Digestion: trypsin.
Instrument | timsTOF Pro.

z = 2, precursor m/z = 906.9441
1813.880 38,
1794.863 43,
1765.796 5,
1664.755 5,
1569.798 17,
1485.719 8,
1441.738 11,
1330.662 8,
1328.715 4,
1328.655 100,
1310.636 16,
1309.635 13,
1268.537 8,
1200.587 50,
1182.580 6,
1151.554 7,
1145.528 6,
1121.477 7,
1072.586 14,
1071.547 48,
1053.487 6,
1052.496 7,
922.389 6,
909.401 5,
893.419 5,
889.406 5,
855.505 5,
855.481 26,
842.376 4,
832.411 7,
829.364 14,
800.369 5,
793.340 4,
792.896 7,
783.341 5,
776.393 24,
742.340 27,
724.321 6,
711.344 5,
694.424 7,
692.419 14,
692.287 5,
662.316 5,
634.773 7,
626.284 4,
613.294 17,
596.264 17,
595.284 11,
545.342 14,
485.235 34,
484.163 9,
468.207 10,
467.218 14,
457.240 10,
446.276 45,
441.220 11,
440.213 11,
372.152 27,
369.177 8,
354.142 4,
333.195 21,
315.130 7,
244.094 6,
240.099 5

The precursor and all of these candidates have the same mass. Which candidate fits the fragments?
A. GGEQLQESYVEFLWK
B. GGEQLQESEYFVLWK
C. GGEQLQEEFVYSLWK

Option B.

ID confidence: 0.99
Assigned peaks:
* 244.094 = b(3)
* 315.130 = GEQ internal
* 333.195 = y(2)
* 354.142 = b(4)-18
* 372.152 = b(4)
* 446.276 = y(3)
* 457.240 = a(5)
* 467.218 = b(5)-18
* 468.207 = b(5)-17
* 485.235 = b(5)
* 545.342 = y(4)
* 595.284 = b(6)-18
* 596.264 = b(6)-17
* 613.294 = b(6)
* 692.419 = y(5)
* 724.321 = b(7)-18
* 742.340 = b(7)
* 776.393 = y(12)-18^2
* 829.364 = b(8)
* 855.481 = y(6)
* 1071.547 = y(8)
* 1121.477 = b(10)
* 1182.580 = y(9)-18
* 1200.587 = y(9)
* 1268.537 = b(11)
* 1310.636 = y(10)-18
* 1328.655 = y(10)
* 1441.738 = y(11)
* 1569.798 = y(12)